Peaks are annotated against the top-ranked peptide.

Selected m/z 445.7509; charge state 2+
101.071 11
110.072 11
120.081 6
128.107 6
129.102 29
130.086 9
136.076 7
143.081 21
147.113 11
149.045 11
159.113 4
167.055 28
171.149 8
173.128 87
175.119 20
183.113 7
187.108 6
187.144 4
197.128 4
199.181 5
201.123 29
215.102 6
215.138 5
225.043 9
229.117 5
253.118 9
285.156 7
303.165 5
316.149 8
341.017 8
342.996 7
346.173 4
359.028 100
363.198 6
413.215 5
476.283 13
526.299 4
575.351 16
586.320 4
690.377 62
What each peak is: 173.128 a2, 175.119 y1, 183.113 b2-H2O, 187.108 VD-CO internal, 187.144 LT-CO internal, 197.128 LT-H2O internal, 201.123 b2, 215.102 VD internal, 215.138 LT internal, 316.149 b3, 346.173 y3-NH3, 363.198 y3, 476.283 y4, 575.351 y5, 690.377 y6
Candidates:
- TVDVLTSR 99%
PTMs: none
Formula: C37H67N11O14
Cleavages seen: 5 of 7
Species: Drosophila melanogaster
Observed mass: 889.487 Da

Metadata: The sample originates from Drosophila melanogaster. Enzyme used for proteolysis: trypsin. How were the spectra acquired? On Q Exactive, using HCD.